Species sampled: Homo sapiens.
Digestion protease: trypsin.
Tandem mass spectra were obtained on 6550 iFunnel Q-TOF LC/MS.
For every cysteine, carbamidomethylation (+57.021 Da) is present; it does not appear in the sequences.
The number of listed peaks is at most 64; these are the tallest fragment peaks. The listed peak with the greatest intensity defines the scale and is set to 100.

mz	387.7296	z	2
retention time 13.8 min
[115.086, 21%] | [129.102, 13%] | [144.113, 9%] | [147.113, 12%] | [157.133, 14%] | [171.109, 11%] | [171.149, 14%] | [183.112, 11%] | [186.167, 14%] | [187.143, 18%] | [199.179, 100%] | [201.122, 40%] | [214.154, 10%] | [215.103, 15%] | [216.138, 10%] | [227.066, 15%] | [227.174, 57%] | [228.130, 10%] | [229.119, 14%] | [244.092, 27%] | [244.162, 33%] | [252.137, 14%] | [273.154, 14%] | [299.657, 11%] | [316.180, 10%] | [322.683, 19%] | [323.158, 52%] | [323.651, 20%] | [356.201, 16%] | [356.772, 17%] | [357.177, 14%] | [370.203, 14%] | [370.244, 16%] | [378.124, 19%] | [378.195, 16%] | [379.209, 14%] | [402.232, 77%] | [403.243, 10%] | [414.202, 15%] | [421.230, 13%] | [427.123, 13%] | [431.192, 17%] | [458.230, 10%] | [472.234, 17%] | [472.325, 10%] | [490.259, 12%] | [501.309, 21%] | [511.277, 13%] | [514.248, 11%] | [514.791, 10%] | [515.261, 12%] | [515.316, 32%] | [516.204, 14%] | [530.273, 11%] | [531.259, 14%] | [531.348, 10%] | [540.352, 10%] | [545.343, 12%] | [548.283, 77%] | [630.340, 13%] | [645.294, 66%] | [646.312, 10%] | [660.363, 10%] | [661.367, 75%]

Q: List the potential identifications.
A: LLCGAIK
Certainty: 95%

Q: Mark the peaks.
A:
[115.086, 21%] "unassigned" | [129.102, 13%] "y1-H2O" | [144.113, 9%] "unassigned" | [147.113, 12%] "y1" | [157.133, 14%] "unassigned" | [171.109, 11%] "unassigned" | [171.149, 14%] "unassigned" | [183.112, 11%] "unassigned" | [186.167, 14%] "unassigned" | [187.143, 18%] "unassigned" | [199.179, 100%] "a2" | [201.122, 40%] "unassigned" | [214.154, 10%] "unassigned" | [215.103, 15%] "unassigned" | [216.138, 10%] "unassigned" | [227.066, 15%] "unassigned" | [227.174, 57%] "b2" | [228.130, 10%] "unassigned" | [229.119, 14%] "unassigned" | [244.092, 27%] "unassigned" | [244.162, 33%] "unassigned" | [252.137, 14%] "unassigned" | [273.154, 14%] "unassigned" | [299.657, 11%] "unassigned" | [316.180, 10%] "unassigned" | [322.683, 19%] "unassigned" | [323.158, 52%] "unassigned" | [323.651, 20%] "unassigned" | [356.201, 16%] "unassigned" | [356.772, 17%] "unassigned" | [357.177, 14%] "unassigned" | [370.203, 14%] "unassigned" | [370.244, 16%] "y4-H2O" | [378.124, 19%] "unassigned" | [378.195, 16%] "unassigned" | [379.209, 14%] "parent-NH3^2" | [402.232, 77%] "unassigned" | [403.243, 10%] "unassigned" | [414.202, 15%] "unassigned" | [421.230, 13%] "unassigned" | [427.123, 13%] "unassigned" | [431.192, 17%] "unassigned" | [458.230, 10%] "unassigned" | [472.234, 17%] "unassigned" | [472.325, 10%] "unassigned" | [490.259, 12%] "unassigned" | [501.309, 21%] "unassigned" | [511.277, 13%] "unassigned" | [514.248, 11%] "unassigned" | [514.791, 10%] "unassigned" | [515.261, 12%] "b5" | [515.316, 32%] "unassigned" | [516.204, 14%] "unassigned" | [530.273, 11%] "unassigned" | [531.259, 14%] "y5-NH3" | [531.348, 10%] "unassigned" | [540.352, 10%] "unassigned" | [545.343, 12%] "unassigned" | [548.283, 77%] "y5" | [630.340, 13%] "unassigned" | [645.294, 66%] "unassigned" | [646.312, 10%] "unassigned" | [660.363, 10%] "unassigned" | [661.367, 75%] "y6"
Apparently also in the isolation window: MKGNVDISAPK, 3+, precursor 387.21. Ions: 402.232 is y4, 515.316 is y5, 530.273 is b5, 630.340 is y6, 645.294 is b6